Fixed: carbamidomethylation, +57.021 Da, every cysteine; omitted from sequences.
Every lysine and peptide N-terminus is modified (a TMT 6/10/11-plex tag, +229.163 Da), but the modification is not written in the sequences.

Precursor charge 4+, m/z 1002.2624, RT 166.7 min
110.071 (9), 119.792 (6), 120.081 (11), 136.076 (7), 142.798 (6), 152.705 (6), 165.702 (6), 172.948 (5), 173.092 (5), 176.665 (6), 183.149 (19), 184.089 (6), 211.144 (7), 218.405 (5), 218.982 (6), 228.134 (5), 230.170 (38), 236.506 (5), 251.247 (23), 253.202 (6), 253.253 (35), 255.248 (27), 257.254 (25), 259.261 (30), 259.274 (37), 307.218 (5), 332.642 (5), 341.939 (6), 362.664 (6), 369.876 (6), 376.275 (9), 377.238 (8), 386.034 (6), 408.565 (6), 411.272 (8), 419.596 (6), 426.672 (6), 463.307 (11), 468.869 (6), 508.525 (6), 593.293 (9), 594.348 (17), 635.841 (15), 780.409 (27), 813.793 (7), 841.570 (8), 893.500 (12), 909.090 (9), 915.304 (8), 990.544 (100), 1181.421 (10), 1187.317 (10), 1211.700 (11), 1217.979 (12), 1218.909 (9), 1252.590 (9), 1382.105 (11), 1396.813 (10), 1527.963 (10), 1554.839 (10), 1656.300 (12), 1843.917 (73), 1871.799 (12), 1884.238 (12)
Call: FKGDNSYVGTSNDIQVVGDEDFGIPLGEMSK (90%)
Mods: only the fixed ones
Elemental formula: C168[13C]12H280N39[15N]3O58S
Precursor error: -2.0 ppm
Explained intensity: 38%
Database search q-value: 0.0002
From protein: ZP domain-containing protein (MGAL_10B052630, A0A8B6FDI6)
Residues the ladder does not order: K2-Y7, V8-D13, I14-I24, G27-E28
Marked peaks:
  376.275 y1
  463.307 y2
  594.348 y3
  780.409 y5
  893.500 y6
  990.544 y7
  377.238 b1
  635.841 b7++
  1843.917 b13
  120.081 imm(F)
  136.076 imm(Y)
  230.170 intact tag

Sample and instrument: Sample from Mytilus galloprovincialis. Sample conditions: material: oocytes; multiplexed conditions: seawater control, DMSO 1.5 M, ethylene glycol 1.5 M, each cryoprotectant with flash freezing or monitored slow freezing; fraction: 5. The digest was prepared with trypsin. Note that the instrument was LTQ Orbitrap Elite.